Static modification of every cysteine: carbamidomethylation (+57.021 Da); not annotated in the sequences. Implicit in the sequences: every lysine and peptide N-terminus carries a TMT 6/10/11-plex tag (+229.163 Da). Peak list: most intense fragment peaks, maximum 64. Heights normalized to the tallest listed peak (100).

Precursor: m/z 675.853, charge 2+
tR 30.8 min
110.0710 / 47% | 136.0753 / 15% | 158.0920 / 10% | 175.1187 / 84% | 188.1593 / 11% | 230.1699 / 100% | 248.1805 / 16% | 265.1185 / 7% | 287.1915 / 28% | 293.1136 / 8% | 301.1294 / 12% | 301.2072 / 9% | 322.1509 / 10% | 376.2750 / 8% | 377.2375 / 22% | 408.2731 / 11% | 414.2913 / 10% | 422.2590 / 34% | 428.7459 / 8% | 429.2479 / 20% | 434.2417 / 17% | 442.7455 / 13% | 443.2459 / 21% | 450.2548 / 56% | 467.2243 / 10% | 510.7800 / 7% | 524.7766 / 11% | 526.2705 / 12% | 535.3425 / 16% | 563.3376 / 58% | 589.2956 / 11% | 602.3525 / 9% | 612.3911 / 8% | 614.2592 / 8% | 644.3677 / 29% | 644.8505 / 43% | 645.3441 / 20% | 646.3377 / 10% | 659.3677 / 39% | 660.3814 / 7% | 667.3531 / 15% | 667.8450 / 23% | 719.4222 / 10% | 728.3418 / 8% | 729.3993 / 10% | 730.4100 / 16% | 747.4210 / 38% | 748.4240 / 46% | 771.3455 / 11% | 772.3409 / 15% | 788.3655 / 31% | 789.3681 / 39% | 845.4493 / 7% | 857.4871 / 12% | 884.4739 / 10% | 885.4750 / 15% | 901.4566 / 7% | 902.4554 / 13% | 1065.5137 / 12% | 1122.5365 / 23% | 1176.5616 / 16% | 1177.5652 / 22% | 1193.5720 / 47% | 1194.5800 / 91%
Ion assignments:
175.12 → y1
467.22 → y3
788.37 → y6
901.46 → y7
287.19 → b1
450.25 → b2
563.34 → b3
660.38 → b4
747.42 → b5
884.47 → b6
442.75 → b6++
158.09 → y1-NH3
771.35 → y6-NH3
422.26 → a2
535.34 → a3
322.15 → int. PSH
614.26 → int. PSHYE
110.07 → imm(H)
136.08 → imm(Y)
230.17 → whole tag
Possible identities:
1. GYLPSHYER (confidence 99%)
Chemical formula: C59[13C]4H92N15[15N]O17
Theoretical neutral mass: 1349.6931 Da
Bonds covered: 7 of 8
Precursor neutral mass: 1349.691 Da

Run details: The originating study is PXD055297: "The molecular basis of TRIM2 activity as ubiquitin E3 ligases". Organisms in this study: Homo sapiens and Mus musculus. Proteolytic enzyme: trypsin. Fragmentation mode: HCD.